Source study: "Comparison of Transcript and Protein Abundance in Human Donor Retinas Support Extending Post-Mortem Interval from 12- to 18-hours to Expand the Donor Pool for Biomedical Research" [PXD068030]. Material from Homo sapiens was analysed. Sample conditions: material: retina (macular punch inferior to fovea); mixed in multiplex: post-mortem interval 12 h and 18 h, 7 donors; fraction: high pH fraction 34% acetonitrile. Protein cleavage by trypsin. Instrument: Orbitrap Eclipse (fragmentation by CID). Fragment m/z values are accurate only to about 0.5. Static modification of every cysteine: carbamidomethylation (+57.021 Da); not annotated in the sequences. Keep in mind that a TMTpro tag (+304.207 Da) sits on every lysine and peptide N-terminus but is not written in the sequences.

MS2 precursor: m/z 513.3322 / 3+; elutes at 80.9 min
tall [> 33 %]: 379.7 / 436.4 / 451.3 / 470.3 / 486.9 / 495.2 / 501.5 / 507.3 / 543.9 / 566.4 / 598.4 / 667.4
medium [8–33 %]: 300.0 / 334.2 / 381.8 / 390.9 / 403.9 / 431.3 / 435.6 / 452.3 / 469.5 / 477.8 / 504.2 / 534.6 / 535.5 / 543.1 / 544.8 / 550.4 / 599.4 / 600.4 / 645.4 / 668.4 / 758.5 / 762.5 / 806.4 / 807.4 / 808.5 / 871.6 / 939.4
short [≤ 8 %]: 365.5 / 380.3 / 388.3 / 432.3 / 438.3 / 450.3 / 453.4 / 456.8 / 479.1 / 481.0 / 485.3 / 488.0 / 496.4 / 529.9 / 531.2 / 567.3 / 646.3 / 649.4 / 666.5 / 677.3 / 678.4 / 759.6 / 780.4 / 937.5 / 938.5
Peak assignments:
* 451.3 = y1 +K
* 566.4 = y2 +D
* 667.4 = y3 +T
* 334.2 = y3²⁺
* 780.4 = y4 +L
* 390.9 = y4²⁺
* 504.2 = y6²⁺ +NI
* 645.4 = b3 +IIN
* 758.5 = b4 +I
* 379.7 = b4²⁺
* 871.6 = b5 +L
* 436.4 = b5²⁺
* 486.9 = b6²⁺ +T
* 649.4 = y3-H2O
* 762.5 = y4-H2O
* 381.8 = y4-H2O²⁺
* 438.3 = y5-H2O²⁺
* 477.8 = b6-H2O²⁺
* 535.5 = b7-H2O²⁺
* 507.3 = prec-H2O³⁺
* 452.3 = y1 iso1
* 567.3 = y2 iso1
* 646.3 = b3 iso1
* 668.4 = y3 iso1
* 759.6 = b4 iso1
Likeliest peptide: IINILTDK (confident)
PTMs: only the fixed ones | Chemical formula: C58[13C]14H126N12[15N]4O19 | Monoisotopic mass: 1536.9736 Da | Cleavages seen: 6 of 7 | Observed mass: 1536.975 Da | Residues the ladder does not order: I1-I2